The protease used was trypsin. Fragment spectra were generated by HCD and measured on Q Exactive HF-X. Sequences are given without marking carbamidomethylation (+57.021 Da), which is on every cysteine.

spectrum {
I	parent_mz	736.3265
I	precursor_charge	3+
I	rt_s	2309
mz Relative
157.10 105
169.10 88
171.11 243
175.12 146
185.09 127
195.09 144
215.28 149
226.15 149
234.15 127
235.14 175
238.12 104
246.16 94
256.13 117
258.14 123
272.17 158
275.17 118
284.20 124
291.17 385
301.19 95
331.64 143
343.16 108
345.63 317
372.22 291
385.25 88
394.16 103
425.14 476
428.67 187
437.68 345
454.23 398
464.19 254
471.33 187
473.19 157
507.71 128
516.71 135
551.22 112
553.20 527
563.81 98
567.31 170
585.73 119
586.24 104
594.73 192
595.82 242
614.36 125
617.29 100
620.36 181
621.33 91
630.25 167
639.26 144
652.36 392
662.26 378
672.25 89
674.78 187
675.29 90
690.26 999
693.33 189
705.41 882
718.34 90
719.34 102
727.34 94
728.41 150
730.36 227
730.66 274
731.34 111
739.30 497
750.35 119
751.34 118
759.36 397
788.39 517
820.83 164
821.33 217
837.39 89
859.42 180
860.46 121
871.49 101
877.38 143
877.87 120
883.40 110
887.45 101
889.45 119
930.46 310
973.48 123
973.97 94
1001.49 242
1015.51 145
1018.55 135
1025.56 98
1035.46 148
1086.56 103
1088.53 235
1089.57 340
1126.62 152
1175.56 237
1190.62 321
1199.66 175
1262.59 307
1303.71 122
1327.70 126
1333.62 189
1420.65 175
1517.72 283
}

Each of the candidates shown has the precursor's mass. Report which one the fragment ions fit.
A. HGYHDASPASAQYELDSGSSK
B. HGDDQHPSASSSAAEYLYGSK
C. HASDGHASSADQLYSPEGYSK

Option B. The b and y ions that match come to 4 for A, 29 for B and 4 for C.

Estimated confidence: 0.99
Annotation: 690.26 [b(6)] | 553.20 [b(5)] | 739.30 [b(15)^2+] | 425.14 [b(4)] | 454.23 [y(4)] | 759.36 [y(15)^2+] | 291.17 [y(3)] | 662.26 [a(6)] | 437.68 [b(8)^2+] | 345.63 [b(6)^2+] | 930.46 [y(8)] | 1262.59 [y(12)] | 1517.72 [y(15)] | 730.66 [prec-NH3^3+] | 464.19 [b(9)-H2O^2+] | 1001.49 [y(9)] | 1175.56 [y(11)] | 1088.53 [y(10)] | 821.33 [b(16)^2+ iso1] | 594.73 [b(12)-H2O^2+] | 1333.62 [y(13)] | 674.78 [b(14)^2+] | 428.67 [b(8)-H2O^2+] | 859.42 [y(7)] | 1420.65 [y(14)] | 567.31 [y(5)] | 630.25 [b(13)-H2O^2+] | 820.83 [b(16)^2+] | 473.19 [b(9)^2+] | 1035.46 [y(20)^2+] | 195.09 [b(2)] | 639.26 [b(13)^2+] | 877.38 [b(17)^2+] | 516.71 [b(10)^2+] | 507.71 [b(10)-H2O^2+] | 234.15 [y(2)] | 185.09 [int(PS)] | 750.35 [y(15)-H2O^2+] | 256.13 [int(PSA)] | 551.22 [b(11)-H2O^2+] | 883.40 [y(17)-NH3^2+] | 343.16 [int(PSAS)] | 157.10 [int(PS-CO)] | 238.12 [int(PSA-H2O)] | 394.16 [b(7)^2+] | 672.25 [b(6)-H2O]